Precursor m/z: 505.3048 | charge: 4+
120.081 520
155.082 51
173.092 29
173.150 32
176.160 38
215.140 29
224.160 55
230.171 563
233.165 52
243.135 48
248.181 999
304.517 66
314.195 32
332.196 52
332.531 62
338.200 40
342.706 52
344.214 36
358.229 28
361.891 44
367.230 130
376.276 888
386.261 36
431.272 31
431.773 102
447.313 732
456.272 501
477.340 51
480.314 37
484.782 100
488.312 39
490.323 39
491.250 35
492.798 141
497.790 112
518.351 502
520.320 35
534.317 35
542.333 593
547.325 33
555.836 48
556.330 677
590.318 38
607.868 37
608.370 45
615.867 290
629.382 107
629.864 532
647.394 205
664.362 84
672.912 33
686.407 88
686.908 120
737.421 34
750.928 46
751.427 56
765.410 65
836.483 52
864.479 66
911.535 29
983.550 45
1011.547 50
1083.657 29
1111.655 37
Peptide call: [TMT6plex]-K[TMT6plex]M[Oxidation]K[TMT6plex]ELEAAK[TMT6plex] with a potassium ion in place of a proton (+37.956 Da) (unlocalised) - high
From protein: Protein kinase C and casein kinase substrate in neurons protein 1 (Pacsin1, Q61644); Residues: 146-154; Species: Mus musculus; Precursor neutral mass: 2017.190 Da
Fragment ions:
- 224.16: y2(2+)
- 230.17: tag ion
- 376.28: y1
- 447.31: y2
- 518.35: y3
- 629.38: y4-H2O
- 629.86: b4(2+)
- 647.39: y4
- 686.41: b5(2+)
- 686.91: b5(2+) 13C
- 750.93: b6(2+)
- 751.43: b6(2+) 13C

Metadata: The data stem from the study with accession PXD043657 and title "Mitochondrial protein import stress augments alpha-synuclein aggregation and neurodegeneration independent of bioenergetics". The sample material stems from Mus musculus. Sample details: material: spinal cord, Triton X-100 insoluble fraction; extract: 0.5% Triton X-100 insoluble fraction. Digestion enzyme: trypsin. Run on Orbitrap Fusion Lumos.